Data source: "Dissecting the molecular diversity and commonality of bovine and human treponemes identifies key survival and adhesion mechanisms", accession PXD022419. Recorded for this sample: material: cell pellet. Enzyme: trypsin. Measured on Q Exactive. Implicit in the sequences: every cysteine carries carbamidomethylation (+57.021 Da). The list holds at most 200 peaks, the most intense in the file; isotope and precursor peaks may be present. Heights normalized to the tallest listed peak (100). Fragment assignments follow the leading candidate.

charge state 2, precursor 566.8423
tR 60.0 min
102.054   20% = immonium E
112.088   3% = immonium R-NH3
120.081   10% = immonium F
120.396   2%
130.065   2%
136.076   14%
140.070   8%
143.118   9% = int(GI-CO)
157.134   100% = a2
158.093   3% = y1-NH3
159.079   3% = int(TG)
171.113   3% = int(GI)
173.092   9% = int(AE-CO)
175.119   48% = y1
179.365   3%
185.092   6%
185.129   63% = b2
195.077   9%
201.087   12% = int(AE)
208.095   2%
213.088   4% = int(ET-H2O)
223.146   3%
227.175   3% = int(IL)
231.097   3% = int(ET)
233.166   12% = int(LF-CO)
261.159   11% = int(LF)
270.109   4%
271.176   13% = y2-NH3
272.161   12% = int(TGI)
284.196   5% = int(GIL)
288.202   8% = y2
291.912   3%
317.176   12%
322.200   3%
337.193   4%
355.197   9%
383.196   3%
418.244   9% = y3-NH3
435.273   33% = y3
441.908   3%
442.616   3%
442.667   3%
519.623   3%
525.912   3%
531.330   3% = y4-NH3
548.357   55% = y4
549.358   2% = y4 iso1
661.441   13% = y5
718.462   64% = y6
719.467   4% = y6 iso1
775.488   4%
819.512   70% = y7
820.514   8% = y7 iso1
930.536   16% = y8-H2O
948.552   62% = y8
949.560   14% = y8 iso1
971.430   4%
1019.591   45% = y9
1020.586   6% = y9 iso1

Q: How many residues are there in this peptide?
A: 10 residues in total.

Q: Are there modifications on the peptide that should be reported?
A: Modifications to report: none.

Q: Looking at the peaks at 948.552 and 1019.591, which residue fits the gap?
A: Spacing 71.039 -> alanine (A), residue mass 71.037.

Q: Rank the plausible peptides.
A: {"LAETGILFIR": "99%"}

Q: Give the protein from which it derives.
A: Uncharacterized protein (HMPREF9195_00637, A0AA87NS27, Treponema medium), residues 44 to 53.

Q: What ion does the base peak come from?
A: The peak at m/z 157.134 is the ion a2, which here means the first 2 residues (LA), charge 1+, minus CO.